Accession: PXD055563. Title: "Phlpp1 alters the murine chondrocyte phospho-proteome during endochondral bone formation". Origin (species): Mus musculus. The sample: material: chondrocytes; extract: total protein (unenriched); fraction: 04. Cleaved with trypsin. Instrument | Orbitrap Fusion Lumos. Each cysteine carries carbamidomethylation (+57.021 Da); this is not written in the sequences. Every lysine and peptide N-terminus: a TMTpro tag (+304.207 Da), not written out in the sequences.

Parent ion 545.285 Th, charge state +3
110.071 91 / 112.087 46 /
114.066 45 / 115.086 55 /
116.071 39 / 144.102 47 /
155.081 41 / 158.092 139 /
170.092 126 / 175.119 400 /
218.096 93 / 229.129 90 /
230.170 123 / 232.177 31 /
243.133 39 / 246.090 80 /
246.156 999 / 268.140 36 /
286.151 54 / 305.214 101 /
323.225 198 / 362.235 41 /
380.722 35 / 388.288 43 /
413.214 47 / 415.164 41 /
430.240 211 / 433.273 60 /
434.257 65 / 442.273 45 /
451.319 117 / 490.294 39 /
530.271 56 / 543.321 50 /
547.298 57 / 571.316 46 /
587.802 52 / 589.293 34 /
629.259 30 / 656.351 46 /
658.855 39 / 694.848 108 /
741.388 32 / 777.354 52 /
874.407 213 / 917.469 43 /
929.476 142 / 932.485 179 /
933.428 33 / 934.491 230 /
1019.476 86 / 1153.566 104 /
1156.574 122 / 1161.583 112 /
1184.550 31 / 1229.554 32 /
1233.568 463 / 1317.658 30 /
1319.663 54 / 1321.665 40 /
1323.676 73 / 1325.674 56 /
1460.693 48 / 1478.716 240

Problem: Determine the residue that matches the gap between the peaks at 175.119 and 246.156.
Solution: gap=71.037; residue=alanine (A); residue mass=71.037

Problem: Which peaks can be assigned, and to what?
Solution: 175.119 [y1]; 246.156 [y2]; 589.293 [y5]; 777.354 [y7]; 874.407 [y8]; 362.235 [b1]; 433.273 [b2]; 490.294 [b3]; 380.722 [b5++]; 587.802 [b9++]; 694.848 [b11++]; 158.092 [y1-NH3]; 229.129 [y2-NH3]; 1184.550 [y11-NH3]; 1156.574 [b9-H2O]; 415.164 [int(PGME)]; 629.259 [int(PGMEVD)]; 112.087 [immonium R-NH3]; 305.214 [cleaved tag]

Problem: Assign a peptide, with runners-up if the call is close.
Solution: GAGNRPGMEVDAR
Probability correct: 0.99
Other possibilities: nothing close

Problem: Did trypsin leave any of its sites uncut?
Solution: Zero.

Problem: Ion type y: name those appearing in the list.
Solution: y1, y2, y5, y7 and y8.

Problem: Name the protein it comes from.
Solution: Dihydropyrimidinase-like 3 (Dpysl3, E9PWE8), residues 74 to 86.

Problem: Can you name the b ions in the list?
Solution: b1, b2, b3, b5, b9 and b11.